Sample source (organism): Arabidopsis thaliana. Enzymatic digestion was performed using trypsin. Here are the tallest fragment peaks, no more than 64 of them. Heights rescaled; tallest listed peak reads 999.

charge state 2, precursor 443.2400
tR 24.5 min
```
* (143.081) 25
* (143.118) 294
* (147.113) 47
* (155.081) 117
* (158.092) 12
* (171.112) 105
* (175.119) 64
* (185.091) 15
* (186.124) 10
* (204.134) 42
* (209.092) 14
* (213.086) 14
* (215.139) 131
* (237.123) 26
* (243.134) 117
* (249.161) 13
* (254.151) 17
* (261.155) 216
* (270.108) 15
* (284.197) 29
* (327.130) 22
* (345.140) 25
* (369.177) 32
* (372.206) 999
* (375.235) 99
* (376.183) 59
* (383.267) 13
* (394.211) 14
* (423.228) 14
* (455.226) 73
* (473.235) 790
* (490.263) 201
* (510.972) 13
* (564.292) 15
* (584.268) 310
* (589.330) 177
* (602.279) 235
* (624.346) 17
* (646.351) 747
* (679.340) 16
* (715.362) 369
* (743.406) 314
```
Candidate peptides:
- [+42.0106]-KLEDPNK 0.70
- [+42.0106]-KLEPDNK 0.20
Peak identities under the best match: 143.12 = a1, 147.11 = y1, 171.11 = b1, 185.09 = internal DP-CO, 213.09 = internal DP, 215.14 = internal LE-CO, 237.12 = y4 2+, 243.13 = internal LE, 261.16 = y2, 284.20 = b2, 327.13 = internal DPN, 455.23 = y4-H2O, 473.24 = y4, 584.27 = y5-H2O, 602.28 = y5, 715.36 = y6